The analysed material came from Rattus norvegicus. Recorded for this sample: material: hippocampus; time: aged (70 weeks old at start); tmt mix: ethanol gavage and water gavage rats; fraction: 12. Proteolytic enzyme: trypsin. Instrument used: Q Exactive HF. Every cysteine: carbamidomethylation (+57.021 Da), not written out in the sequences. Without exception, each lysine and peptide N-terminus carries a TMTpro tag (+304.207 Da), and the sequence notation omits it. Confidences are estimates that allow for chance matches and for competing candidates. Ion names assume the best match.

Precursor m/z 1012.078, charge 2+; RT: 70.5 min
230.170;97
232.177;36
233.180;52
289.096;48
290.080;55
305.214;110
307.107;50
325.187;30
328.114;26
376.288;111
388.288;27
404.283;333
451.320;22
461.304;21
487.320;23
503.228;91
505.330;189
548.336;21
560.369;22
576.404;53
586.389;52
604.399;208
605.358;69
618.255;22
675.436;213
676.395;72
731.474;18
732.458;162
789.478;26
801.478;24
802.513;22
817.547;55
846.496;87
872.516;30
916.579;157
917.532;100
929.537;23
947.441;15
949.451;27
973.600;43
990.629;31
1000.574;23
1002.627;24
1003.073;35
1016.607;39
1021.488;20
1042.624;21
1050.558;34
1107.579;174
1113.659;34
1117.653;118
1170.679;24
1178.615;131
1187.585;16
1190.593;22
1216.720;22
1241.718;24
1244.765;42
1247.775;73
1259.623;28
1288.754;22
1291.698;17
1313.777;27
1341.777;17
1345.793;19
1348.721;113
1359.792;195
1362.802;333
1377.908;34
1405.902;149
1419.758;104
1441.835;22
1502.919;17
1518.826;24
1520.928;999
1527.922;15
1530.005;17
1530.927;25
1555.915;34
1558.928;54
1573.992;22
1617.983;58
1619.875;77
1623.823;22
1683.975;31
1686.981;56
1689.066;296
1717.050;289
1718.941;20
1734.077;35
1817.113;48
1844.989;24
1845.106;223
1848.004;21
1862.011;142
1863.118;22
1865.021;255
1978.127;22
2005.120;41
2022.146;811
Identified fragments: [(307.107, "y2 +QC"), (503.228, "y4 +PV"), (618.255, "y5 +D"), (1050.558, "y6 +K"), (1107.579, "y7 +G"), (1178.615, "y8 +A"), (1291.698, "y9 +L"), (1348.721, "y10 +G"), (1419.758, "y11 +A"), (1518.826, "y12 +V"), (1619.875, "y13 +T"), (404.283, "b1 +V"), (505.330, "b2 +T"), (604.399, "b3 +V"), (675.436, "b4 +A"), (732.458, "b5 +G"), (916.579, "b7 +LA"), (973.600, "b8 +G"), (1405.902, "b9 +K"), (1520.928, "b10 +D"), (1617.983, "b11 +P"), (1717.050, "b12 +V"), (1845.106, "b13 +Q"), (289.096, "y2-H2O"), (290.080, "y2-NH3"), (487.320, "b2-H2O"), (586.389, "b3-H2O"), (1502.919, "b10-H2O"), (376.288, "a1"), (576.404, "a3"), (1377.908, "a9"), (1689.066, "a12"), (1817.113, "a13"), (1003.073, "precursor-H2O^2"), (325.187, "int PVQ"), (548.336, "int KD"), (605.358, "int GKD"), (676.395, "int AGKD"), (305.214, "intact tag")]
Match: VTVAGLAGKDPVQC, confident, 99%
Modified residues: only the fixed ones
Theoretical neutral mass: 2022.1429 Da
Share of listed intensity explained: 58%
Backbone bonds with an ion: 13 of 13
Protein: Parkinson disease protein 7 homolog (Park7, O88767)
Taxon: Rattus norvegicus
Neutral mass: 2022.141 Da
Stretches of unproven order: none